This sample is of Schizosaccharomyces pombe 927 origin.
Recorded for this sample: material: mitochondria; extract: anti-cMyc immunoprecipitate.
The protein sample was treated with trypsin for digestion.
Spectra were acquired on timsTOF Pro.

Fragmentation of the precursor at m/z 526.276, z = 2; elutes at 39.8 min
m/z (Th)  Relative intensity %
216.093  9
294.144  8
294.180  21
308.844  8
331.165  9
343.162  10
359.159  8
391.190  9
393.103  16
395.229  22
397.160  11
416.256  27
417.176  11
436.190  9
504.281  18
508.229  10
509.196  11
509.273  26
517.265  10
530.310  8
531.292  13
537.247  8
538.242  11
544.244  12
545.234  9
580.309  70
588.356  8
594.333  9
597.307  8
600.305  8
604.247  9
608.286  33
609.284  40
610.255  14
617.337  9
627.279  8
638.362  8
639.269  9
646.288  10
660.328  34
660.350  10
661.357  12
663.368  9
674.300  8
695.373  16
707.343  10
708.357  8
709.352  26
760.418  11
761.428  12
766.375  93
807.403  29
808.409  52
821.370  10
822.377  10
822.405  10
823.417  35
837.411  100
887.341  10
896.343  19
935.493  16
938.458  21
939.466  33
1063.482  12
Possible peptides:
#1 LTAGEANTFK, probability 99%
PTMs: none; Elemental formula: C46H74N12O16; Theoretical neutral mass: 1050.5346 Da; Explained intensity: 34%; Backbone bonds with an ion: 8 of 9; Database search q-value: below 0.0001; Protein: Cell wall alpha-1,3-glucan synthase ags1 (ags1, Q9USK8); Location: 2138-2147
Peak annotations: 294.180 (y2+), 395.229 (y3+), 509.273 (y4+), 580.309 (y5+), 709.352 (y6+), 766.375 (y7+), 837.411 (y8+), 938.458 (y9+), 517.265 (precursor-H2O++), 359.159 (internal TAGE)